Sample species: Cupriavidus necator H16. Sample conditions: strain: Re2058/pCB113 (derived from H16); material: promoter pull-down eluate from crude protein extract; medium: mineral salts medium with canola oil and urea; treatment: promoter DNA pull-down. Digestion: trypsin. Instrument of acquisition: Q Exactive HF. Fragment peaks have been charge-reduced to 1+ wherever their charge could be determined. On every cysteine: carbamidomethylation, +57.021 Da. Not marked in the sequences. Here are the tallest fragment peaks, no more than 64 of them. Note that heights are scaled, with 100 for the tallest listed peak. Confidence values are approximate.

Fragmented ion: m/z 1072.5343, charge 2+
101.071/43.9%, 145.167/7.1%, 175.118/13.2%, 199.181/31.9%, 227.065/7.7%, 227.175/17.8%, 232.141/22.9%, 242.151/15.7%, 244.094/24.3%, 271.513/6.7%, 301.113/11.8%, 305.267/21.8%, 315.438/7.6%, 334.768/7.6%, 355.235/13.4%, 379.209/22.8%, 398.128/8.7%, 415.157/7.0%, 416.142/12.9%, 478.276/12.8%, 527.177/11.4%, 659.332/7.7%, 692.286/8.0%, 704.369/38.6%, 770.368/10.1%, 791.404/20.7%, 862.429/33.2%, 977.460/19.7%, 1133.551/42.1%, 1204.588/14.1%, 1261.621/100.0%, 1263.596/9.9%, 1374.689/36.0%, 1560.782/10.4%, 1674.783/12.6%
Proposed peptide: LLQDN(deam)GQIGAGVDASPEVFGR (75%); else LLQDNGQ(deam)IGAGVDASPEVFGR (20%)
The fragments leave the site open.
Protein: Large ribosomal subunit protein uL4 (rplD, Q0K620); Protein positions: 5-25; Taxon: Cupriavidus necator; Observed mass: 2143.054 Da
Annotation for the first candidate: 101.071 -> imm. Q; 175.118 -> y1; 199.181 -> a2; 227.175 -> b2; 232.141 -> y2; 242.151 -> internal LQ; 244.094 -> internal QD; 301.113 -> internal N(deam)GQ; 355.235 -> b3; 379.209 -> y3; 416.142 -> internal QDN(deam)G; 478.276 -> y4; 704.369 -> y6; 770.368 -> b7; 791.404 -> y7; 862.429 -> y8; 977.460 -> y9; 1133.551 -> y11; 1204.588 -> y12; 1261.621 -> y13; 1374.689 -> y14; 1674.783 -> y17